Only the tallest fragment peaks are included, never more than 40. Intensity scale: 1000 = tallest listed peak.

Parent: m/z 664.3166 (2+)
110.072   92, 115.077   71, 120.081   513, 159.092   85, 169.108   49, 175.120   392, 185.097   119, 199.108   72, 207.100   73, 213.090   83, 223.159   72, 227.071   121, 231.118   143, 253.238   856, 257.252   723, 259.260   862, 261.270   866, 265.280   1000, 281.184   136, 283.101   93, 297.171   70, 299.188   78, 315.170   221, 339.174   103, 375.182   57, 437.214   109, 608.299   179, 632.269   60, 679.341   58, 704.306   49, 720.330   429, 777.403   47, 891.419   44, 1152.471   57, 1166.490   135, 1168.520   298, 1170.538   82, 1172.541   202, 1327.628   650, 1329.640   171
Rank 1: (tmtpro)-MGDAPDFDR
Conf.: 98%
Alternatives: n/a
PTMs: a TMTpro tag on the N-terminus; Chemical formula: C50[13C]7H87N13[15N]2O19S; Calculated monoisotopic mass: 1326.6199 Da; Intensity explained: 26%; Bonds covered: 4 of 8; Precursor neutral mass: 1326.619 Da; Residues whose order the peaks leave open: M1-D3, P5-D6, F7-D8
Explained peaks: precursor 1327.628 | imm. F 120.081 | y6 720.330 | y1 175.120 | b3 608.299 | y3 437.214 | y5-NH3 632.269 | b4 679.341 | b6 891.419

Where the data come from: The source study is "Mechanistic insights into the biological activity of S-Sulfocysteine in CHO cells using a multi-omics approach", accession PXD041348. Sample from Cricetulus griseus. Sample conditions: run type: fraction series; strain: CHO-K1 GS; material: cells; extract: tryptic peptides, high pH reversed-phase fraction; fraction: fraction 1. Peptides were produced with trypsin as the protease. Spectrometer: timsTOF Pro.